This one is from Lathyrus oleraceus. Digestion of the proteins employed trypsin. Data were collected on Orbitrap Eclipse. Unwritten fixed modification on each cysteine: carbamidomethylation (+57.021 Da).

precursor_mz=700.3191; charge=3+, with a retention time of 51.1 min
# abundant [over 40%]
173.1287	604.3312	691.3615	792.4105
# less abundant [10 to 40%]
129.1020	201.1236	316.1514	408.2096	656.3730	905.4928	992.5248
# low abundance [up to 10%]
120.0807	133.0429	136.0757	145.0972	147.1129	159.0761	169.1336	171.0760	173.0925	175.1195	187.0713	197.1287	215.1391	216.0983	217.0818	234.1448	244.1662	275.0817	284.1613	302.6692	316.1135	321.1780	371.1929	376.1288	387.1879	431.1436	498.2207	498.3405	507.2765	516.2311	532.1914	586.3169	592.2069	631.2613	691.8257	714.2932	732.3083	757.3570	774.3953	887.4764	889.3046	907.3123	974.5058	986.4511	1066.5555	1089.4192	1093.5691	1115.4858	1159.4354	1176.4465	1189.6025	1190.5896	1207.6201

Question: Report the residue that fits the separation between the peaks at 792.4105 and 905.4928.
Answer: gap=113.0823; residue=leucine or isoleucine (L/I); residue mass=113.0841

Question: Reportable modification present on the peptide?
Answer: No.

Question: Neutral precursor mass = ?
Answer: 2097.935 Da [(m/z − 1.00728) × 3].

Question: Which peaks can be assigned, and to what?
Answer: {"129.1020": "y(1)-H2O", "133.0429": "Imm-C(cam)", "147.1129": "y(1)", "159.0761": "internal-DA-CO", "169.1336": "internal-PV-CO", "173.1287": "a(2)", "187.0713": "internal-DA", "197.1287": "internal-PV", "201.1236": "b(2)", "215.1391": "internal-LT", "216.0983": "internal-NT", "217.0818": "internal-DT", "234.1448": "y(2)", "275.0817": "internal-CN", "284.1613": "internal-SPV", "302.6692": "y(6)++", "316.1135": "internal-DAE", "316.1514": "b(3)", "321.1780": "y(3)", "371.1929": "internal-SPVS", "376.1288": "internal-TCN", "387.1879": "b(4)", "408.2096": "y(4)", "431.1436": "internal-DAED", "498.2207": "b(5)-H2O", "507.2765": "y(5)", "516.2311": "b(5)", "586.3169": "y(6)-H2O", "604.3312": "y(6)", "631.2613": "b(6)", "691.3615": "y(7)", "714.2932": "b(7)-H2O", "732.3083": "b(7)", "774.3953": "y(8)-H2O", "792.4105": "y(8)", "887.4764": "y(9)-H2O", "905.4928": "y(9)", "974.5058": "y(10)-H2O", "992.5248": "y(10)", "1089.4192": "b(10)-H2O", "1093.5691": "y(11)", "1176.4465": "b(11)-H2O", "1189.6025": "y(12)-H2O", "1190.5896": "y(12)-NH3", "1207.6201": "y(12)"}

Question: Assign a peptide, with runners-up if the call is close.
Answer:
1. SLDAEDTCNTSLTSPVSSSK (secure)

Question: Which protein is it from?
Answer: Variant 2, Protein NEOXANTHIN-DEFICIENT 1 (KIW84_010045, A0A9D5BDR4, Pisum sativum), residues 188 to 207.

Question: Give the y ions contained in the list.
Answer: y1, y2, y3, y4, y5, y6, y7, y8, y9, y10, y11 and y12.

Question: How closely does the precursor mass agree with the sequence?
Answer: Calculated m/z: 700.3197; error: -0.8 ppm.

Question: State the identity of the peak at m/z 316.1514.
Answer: The ion at m/z 316.1514 is b(3), corresponding to the first 3 residues (SLD), charge 1+.